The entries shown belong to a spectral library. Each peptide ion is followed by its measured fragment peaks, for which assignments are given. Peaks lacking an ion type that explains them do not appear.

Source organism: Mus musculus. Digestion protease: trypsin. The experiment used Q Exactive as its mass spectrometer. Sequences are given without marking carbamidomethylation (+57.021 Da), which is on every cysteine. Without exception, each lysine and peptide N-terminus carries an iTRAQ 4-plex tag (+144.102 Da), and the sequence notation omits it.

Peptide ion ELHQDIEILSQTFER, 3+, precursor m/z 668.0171
pic 101.071 intensité 42 = Imm-Q
pic 110.071 intensité 100 = Imm-H
pic 120.081 intensité 46 = Imm-F
pic 145.108 intensité 29 = intact tag
pic 158.092 intensité 25 = y1-NH3
pic 175.119 intensité 172 = y1
pic 201.123 intensité 38 = internal LS
pic 215.139 intensité 29 = internal IE-CO
pic 216.098 intensité 37 = internal SQ
pic 243.134 intensité 29 = internal IE
pic 244.093 intensité 47 = internal QD
pic 262.651 intensité 37 = b3^2
pic 274.152 intensité 38 = b1
pic 287.135 intensité 26 = y2-NH3
pic 326.680 intensité 117 = b4^2
pic 375.680 intensité 105 = b5-NH3^2
pic 384.194 intensité 1000 = b5^2
pic 387.236 intensité 83 = b2
pic 434.202 intensité 30 = y3-NH3
pic 440.736 intensité 128 = b6^2
pic 451.229 intensité 39 = y3
pic 496.300 intensité 80 = a3
pic 496.744 intensité 32 = b7-NH3^2
pic 505.257 intensité 250 = b7^2
pic 524.295 intensité 150 = b3
pic 552.278 intensité 82 = y4
pic 652.354 intensité 58 = b4
pic 663.311 intensité 34 = y5-NH3
pic 680.337 intensité 75 = y5
pic 993.537 intensité 129 = y8
pic 1009.508 intensité 112 = b7
pic 1104.573 intensité 30 = b8-H2O
pic 1122.581 intensité 113 = b8
Estimated probability: 99%

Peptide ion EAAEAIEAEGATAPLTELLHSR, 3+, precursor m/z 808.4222
pic 102.055 intensité 135 = Imm-E
pic 110.071 intensité 78 = Imm-H
pic 145.108 intensité 123 = intact tag
pic 155.081 intensité 72 = internal AT-H2O
pic 173.092 intensité 96 = internal AT
pic 175.119 intensité 167 = y1
pic 183.149 intensité 133 = internal PL-CO
pic 187.071 intensité 54 = internal EG
pic 201.087 intensité 104 = internal AE
pic 211.144 intensité 54 = internal PL
pic 243.133 intensité 49 = internal IE
pic 246.156 intensité 47 = a1
pic 258.108 intensité 82 = internal AEG
pic 262.150 intensité 78 = y2
pic 270.145 intensité 97 = internal TAP
pic 274.152 intensité 72 = b1
pic 345.189 intensité 67 = b2
pic 382.183 intensité 63 = y3-NH3
pic 399.209 intensité 96 = y3
pic 416.227 intensité 139 = b3
pic 512.296 intensité 76 = y4
pic 533.309 intensité 57 = y9^2
pic 545.269 intensité 367 = b4
pic 554.318 intensité 84 = internal PLTEL
pic 598.295 intensité 55 = b5-H2O
pic 616.306 intensité 1000 = b5
pic 625.377 intensité 142 = y5
pic 701.396 intensité 63 = a6
pic 711.381 intensité 46 = b6-H2O
pic 729.390 intensité 513 = b6
pic 754.420 intensité 105 = y6
pic 855.467 intensité 286 = y7
pic 858.433 intensité 442 = b7
pic 929.467 intensité 162 = b8
pic 968.552 intensité 104 = y8
pic 1047.591 intensité 42 = y9-H2O
pic 1048.587 intensité 73 = y9-NH3
pic 1058.508 intensité 74 = b9
pic 1065.604 intensité 863 = y9
pic 1136.641 intensité 154 = y10
pic 1237.692 intensité 139 = y11
pic 1308.718 intensité 47 = y12
pic 1365.750 intensité 97 = y13
Estimated probability: 99%

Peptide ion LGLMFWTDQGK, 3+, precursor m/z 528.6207
pic 120.081 intensité 711 = Imm-F
pic 145.108 intensité 281 = intact tag
pic 159.092 intensité 1000 = Imm-W
pic 217.082 intensité 76 = internal TD
pic 258.192 intensité 111 = b1
pic 291.214 intensité 714 = y1
pic 315.215 intensité 116 = b2
pic 348.236 intensité 640 = y2
pic 400.304 intensité 347 = a3
pic 428.298 intensité 898 = b3
pic 458.283 intensité 121 = y3-H2O
pic 459.268 intensité 468 = y3-NH3
pic 476.297 intensité 315 = y3
pic 531.345 intensité 200 = a4
pic 559.340 intensité 988 = b4
pic 591.322 intensité 344 = y4
pic 678.413 intensité 255 = a5
pic 692.370 intensité 280 = y5
pic 706.408 intensité 441 = b5
Estimated probability: 99%

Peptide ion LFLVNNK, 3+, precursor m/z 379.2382
pic 120.081 intensité 237 = Imm-F
pic 145.108 intensité 675 = intact tag
pic 230.198 intensité 235 = a1
pic 258.193 intensité 668 = b1
pic 274.188 intensité 24 = y1-NH3
pic 291.215 intensité 805 = y1
pic 377.266 intensité 96 = a2
pic 387.247 intensité 50 = b2-H2O
pic 388.231 intensité 198 = y2-NH3
pic 405.261 intensité 1000 = b2
pic 474.272 intensité 42 = internal FLVN
pic 490.351 intensité 309 = a3
pic 502.274 intensité 349 = y3-NH3
pic 518.346 intensité 417 = b3
pic 519.301 intensité 227 = y3
pic 601.343 intensité 37 = y4-NH3
Estimated probability: 85%

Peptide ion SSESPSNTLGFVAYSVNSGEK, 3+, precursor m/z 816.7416
pic 120.081 intensité 1000 = Imm-F
pic 136.076 intensité 342 = Imm-Y
pic 145.109 intensité 229 = intact tag
pic 177.102 intensité 109 = internal GF-CO
pic 205.097 intensité 94 = internal GF
pic 219.149 intensité 103 = internal FV-CO
pic 232.141 intensité 70 = b1
pic 247.144 intensité 69 = internal FV
pic 291.215 intensité 908 = y1
pic 299.135 intensité 73 = internal PSN
pic 304.130 intensité 92 = internal AYS-H2O
pic 304.165 intensité 118 = internal GFV
pic 322.139 intensité 71 = internal AYS
pic 402.247 intensité 96 = y2-H2O
pic 420.257 intensité 189 = y2
pic 448.216 intensité 318 = b3
pic 477.279 intensité 522 = y3
pic 517.238 intensité 411 = b4-H2O
pic 535.248 intensité 889 = b4
pic 546.300 intensité 71 = y4-H2O
pic 564.311 intensité 527 = y4
pic 570.291 intensité 83 = internal PSNTLG
pic 660.343 intensité 101 = y5-H2O
pic 661.328 intensité 215 = y5-NH3
pic 678.354 intensité 818 = y5
pic 701.324 intensité 183 = b6-H2O
pic 719.334 intensité 228 = b6
pic 777.423 intensité 382 = y6
pic 833.376 intensité 475 = b7
pic 846.442 intensité 79 = y7-H2O
pic 847.434 intensité 80 = y7-NH3
pic 864.455 intensité 583 = y7
pic 916.414 intensité 544 = b8-H2O
pic 934.424 intensité 544 = b8
pic 1010.497 intensité 97 = y8-NH3
pic 1027.517 intensité 479 = y8
pic 1029.501 intensité 130 = b9-H2O
pic 1047.509 intensité 143 = b9
pic 1081.533 intensité 94 = y9-NH3
pic 1098.555 intensité 442 = y9
pic 1104.529 intensité 770 = b10
pic 1197.622 intensité 96 = y10
pic 1223.599 intensité 105 = a11
pic 1251.594 intensité 200 = b11
Estimated probability: 99%